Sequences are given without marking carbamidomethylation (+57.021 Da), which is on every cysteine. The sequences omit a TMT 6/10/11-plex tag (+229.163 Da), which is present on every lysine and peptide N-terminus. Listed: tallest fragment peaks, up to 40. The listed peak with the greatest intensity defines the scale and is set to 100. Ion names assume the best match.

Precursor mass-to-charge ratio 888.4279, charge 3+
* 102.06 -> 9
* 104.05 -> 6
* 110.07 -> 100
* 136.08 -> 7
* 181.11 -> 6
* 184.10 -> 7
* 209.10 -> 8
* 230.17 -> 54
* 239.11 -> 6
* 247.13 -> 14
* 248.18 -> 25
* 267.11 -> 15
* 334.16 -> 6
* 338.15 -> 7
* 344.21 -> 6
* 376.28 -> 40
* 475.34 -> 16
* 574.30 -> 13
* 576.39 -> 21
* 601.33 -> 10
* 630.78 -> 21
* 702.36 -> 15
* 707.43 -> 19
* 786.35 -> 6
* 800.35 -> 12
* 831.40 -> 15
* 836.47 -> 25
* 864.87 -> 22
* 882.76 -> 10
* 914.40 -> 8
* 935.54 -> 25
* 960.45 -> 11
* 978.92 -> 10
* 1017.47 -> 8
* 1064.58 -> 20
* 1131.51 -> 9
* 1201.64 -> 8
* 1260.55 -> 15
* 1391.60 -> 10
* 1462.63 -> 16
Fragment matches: 376.28 is y1 | 475.34 is y2 | 576.39 is y3 | 707.43 is y4 | 836.47 is y5 | 935.54 is y6 | 1064.58 is y7 | 1201.64 is y8 | 601.33 is y8²⁺ | 344.21 is b1 | 574.30 is b3 | 702.36 is b4 | 831.40 is b5 | 960.45 is b6 | 1017.47 is b7 | 1131.51 is b8 | 1260.55 is b9 | 1391.60 is b10 | 1462.63 is b11 | 800.35 is b12²⁺ | 864.87 is b13²⁺ | 914.40 is b14²⁺ | 978.92 is b15²⁺ | 882.76 is prec-NH3³⁺ | 181.11 is int AH-CO | 209.10 is int AH | 239.11 is int HE-CO | 267.11 is int HE | 338.15 is int AHE | 102.06 is Imm-E | 104.05 is Imm-M | 110.07 is Imm-H | 230.17 is cleaved tag
Possible identities:
1) NTEQEEGNEMAHEVEMTVK (prob. 0.99)
Modifications: only the fixed ones
Elemental formula: C104[13C]8H181N27[15N]2O41S2
Precursor error: -0.1 ppm
Order taken from the database: T2-E3

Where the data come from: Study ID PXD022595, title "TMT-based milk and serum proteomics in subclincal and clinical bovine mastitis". Species of origin: Bos taurus. The proteins were cleaved with trypsin. MS used: Q Exactive.